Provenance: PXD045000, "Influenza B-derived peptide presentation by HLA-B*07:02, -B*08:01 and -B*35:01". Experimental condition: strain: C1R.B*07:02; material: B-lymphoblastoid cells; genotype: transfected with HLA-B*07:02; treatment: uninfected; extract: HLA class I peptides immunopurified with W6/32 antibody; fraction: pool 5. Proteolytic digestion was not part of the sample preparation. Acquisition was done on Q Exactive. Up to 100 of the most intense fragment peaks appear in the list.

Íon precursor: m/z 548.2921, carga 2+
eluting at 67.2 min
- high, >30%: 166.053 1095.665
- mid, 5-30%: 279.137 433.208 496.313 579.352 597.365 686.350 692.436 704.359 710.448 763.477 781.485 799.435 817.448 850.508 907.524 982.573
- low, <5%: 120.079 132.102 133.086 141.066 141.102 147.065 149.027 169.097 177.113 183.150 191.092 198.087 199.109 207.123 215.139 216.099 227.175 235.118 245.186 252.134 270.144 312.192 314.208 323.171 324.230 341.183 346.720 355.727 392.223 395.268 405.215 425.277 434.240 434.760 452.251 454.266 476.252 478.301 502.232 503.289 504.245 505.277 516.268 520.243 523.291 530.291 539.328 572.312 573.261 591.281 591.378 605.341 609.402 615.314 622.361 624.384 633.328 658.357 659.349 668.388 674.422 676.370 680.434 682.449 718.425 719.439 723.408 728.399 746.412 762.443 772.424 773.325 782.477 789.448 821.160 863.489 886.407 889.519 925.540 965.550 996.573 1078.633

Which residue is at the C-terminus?
It is methionine (M).

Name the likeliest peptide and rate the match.
1. APTAYSLLIM(+15.99) - 99%

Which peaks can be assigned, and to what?
y_1 166.053
y_2 279.137
b_7 704.359
b_8 817.448
b_7-H2O 686.350
b_8-H2O 799.435
int PTAY 433.208
a_7 676.370
b_3-H2O 252.134
b_3 270.144
y_2-CH4SO 215.139
a_8 789.448
b_5 504.245
a_5 476.252
int PTAYSL 633.328
int SLL 314.208
b_4 341.183
b_2 169.097
b_6 591.281
int PTAYS 520.243
y_3 392.223
y_8-CH4SO 863.489
b_4-H2O 323.171
a_2 141.102
b_6-H2O 573.261
y_7-CH4SO 762.443